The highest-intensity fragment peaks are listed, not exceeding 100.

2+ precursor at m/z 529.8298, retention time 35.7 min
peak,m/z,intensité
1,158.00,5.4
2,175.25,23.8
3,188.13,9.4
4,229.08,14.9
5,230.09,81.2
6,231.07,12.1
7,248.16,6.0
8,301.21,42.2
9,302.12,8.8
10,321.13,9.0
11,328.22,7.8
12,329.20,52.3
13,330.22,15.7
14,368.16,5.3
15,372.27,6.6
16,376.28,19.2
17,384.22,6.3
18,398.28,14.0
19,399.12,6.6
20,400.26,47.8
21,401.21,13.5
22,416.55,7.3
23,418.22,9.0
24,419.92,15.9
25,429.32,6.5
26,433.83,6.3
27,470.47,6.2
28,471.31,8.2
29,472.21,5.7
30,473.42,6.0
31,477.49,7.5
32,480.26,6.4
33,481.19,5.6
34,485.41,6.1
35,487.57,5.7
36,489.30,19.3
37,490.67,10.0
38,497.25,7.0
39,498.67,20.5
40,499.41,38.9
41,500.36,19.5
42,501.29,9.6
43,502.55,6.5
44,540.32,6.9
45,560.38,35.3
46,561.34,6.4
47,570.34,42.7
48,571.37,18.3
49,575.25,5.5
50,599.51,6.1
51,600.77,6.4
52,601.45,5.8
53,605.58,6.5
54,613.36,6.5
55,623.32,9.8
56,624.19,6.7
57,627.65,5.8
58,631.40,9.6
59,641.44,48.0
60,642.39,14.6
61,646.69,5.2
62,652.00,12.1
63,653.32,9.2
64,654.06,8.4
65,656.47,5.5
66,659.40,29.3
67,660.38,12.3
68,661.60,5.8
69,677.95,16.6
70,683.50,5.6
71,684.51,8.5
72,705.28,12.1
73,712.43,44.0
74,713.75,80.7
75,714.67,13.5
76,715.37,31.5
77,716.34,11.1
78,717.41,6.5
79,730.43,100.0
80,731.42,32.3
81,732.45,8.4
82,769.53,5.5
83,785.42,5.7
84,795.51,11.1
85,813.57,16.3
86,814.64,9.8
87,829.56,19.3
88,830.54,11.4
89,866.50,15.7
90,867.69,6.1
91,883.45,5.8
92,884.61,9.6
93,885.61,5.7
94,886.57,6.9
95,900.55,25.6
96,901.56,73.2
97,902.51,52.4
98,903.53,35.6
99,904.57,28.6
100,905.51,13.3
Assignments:
- 175.25: y(1) +R
- 418.22: y(4) +ATA
- 489.30: y(5) +A
- 560.38: y(6) +A
- 659.40: y(7) +V
- 730.43: y(8) +A
- 329.20: b(1) +(tmt)-V
- 400.26: b(2) +A
- 499.41: b(3) +V
- 570.34: b(4) +A
- 641.44: b(5) +A
- 712.43: b(6) +A
- 813.57: b(7) +T
- 884.61: b(8) +A
- 795.51: b(7)-H2O
- 866.50: b(8)-H2O
- 301.21: a(1)
- 372.27: a(2)
- 684.51: a(6)
- 471.31: a(3) or y(5)-H2O
- 561.34: y(6) M+1
- 571.37: b(4) M+1
- 660.38: y(7) M+1
- 731.42: y(8) M+1
- 814.64: b(7) M+1
- 867.69: b(8)-H2O M+1
- 885.61: b(8) M+1
Proposed peptide: (tmt)-VAVAAATAR
Estimated probability: 99%
Competing matches: none close
Calculated mass: 1057.6447 Da
Precursor error: +0.3 ppm
Share of listed intensity explained: 41%
From protein: Translin (PCAL00307_LOCUS18766, A0A7S4EC85)
Residues: 352-360
Species: Pelagomonas calceolata
Order taken from the database: none

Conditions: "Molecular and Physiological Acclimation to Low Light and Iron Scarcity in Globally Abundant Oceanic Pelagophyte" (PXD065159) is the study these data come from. The sample material stems from Pelagomonas calceolata. Experimental condition: strain: CCMP1756; material: cells; medium: Aquil synthetic seawater; mixed conditions: iron replete, deplete and resupply at high and low light, day and night, plus pooled reference; fraction: 3. The protease here was trypsin. MS/MS on LTQ Orbitrap Velos, fragmentation by CID. Expect fragment mass errors of up to 0.5 m/z.